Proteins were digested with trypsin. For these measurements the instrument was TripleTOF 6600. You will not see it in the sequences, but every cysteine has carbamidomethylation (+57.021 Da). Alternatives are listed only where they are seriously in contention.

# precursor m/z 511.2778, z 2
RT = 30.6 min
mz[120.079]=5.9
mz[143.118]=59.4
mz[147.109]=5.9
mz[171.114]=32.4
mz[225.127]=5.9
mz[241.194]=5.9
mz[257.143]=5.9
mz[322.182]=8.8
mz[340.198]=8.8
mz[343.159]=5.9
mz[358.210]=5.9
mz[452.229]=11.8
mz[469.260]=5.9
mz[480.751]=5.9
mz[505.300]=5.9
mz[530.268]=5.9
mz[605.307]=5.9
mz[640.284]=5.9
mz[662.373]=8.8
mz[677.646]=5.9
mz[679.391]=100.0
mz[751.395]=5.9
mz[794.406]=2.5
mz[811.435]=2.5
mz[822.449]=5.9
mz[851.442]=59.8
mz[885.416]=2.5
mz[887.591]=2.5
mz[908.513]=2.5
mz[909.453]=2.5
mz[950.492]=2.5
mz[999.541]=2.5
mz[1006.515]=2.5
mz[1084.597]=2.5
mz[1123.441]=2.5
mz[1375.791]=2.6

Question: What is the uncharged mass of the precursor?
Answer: By the relation M = (m/z − 1.00728) × 2, M is 1020.541 Da.

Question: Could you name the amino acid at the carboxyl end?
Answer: Arginine, i.e. R.

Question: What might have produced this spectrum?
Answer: AVGDPIFFR 99%

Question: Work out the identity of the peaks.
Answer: 120.079 Imm-F | 143.118 a2+ | 171.114 b2+ | 322.182 y2+ | 340.198 y5++ | 343.159 b4+ | 358.210 internal PIF | 452.229 y3-NH3+ | 469.260 y3+ | 662.373 y5-NH3+ | 679.391 y5+ | 794.406 y6+ | 851.442 y7+ | 950.492 y8+

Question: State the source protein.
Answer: Heat shock 70 kDa protein 17 (LOC101514595, A0A1S2YCE0), residues 731 to 739.

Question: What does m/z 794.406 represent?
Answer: The m/z 794.406 peak is y6+, meaning the last 6 residues (DPIFFR), charge 1+.

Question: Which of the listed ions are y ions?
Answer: y2, y3, y5, y6, y7 and y8.